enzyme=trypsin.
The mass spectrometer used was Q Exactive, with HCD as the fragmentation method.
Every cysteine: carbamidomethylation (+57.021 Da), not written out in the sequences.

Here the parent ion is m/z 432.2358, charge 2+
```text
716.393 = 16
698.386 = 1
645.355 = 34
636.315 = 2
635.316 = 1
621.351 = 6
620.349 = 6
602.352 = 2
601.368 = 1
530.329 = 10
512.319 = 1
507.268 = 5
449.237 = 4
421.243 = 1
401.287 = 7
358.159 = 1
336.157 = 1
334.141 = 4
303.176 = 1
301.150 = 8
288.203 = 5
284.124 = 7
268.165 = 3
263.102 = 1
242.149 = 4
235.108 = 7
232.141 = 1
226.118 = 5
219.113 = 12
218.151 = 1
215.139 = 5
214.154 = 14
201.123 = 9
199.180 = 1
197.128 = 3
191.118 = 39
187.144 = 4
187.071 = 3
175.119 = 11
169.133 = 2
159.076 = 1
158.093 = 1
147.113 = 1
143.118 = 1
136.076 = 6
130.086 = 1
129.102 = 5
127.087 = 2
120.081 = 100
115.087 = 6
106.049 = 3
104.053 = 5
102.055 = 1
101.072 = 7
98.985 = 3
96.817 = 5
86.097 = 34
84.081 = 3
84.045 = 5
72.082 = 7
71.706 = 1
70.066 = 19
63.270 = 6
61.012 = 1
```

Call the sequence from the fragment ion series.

The precursor's neutral mass is 862.457 Da, given m/z 432.2358 and charge 2+.

y series, C-terminal residue first, counted from water plus a proton (19.018):
y1 175.119: +156.101 = R
y2 288.203: +113.084 = L/I
y3 401.287: +113.084 = L/I
y4 530.329: +129.042 = E
y5 645.355: +115.026 = D
y6 716.393: +71.038 = A
The gap from the last y ion to the whole peptide (MH+) is 147.07, which corresponds to F

b ladder from the N-terminus, baseline proton = 1.007:
b2 219.113: +218.106 = a mass that would fit A + F
b3 334.141: +115.028 = D

The matched sequence, FADELLR, has a theoretical mass of 862.455 Da. The ladders do not distinguish L from I.

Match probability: 99%
Fragment matches: y1 175.119; y2 288.203; y3 401.287; y4 530.329; y5 645.355; y6 716.393; b2 219.113; b3 334.141; y1-NH3 158.093; y4-H2O 512.319; y6-H2O 698.386; a2 191.118; internal AD-CO 159.076; internal AD 187.071; internal DEL 358.159; E-H2O immonium 84.045; L/I immonium 86.097; E immonium 102.055; F immonium 120.081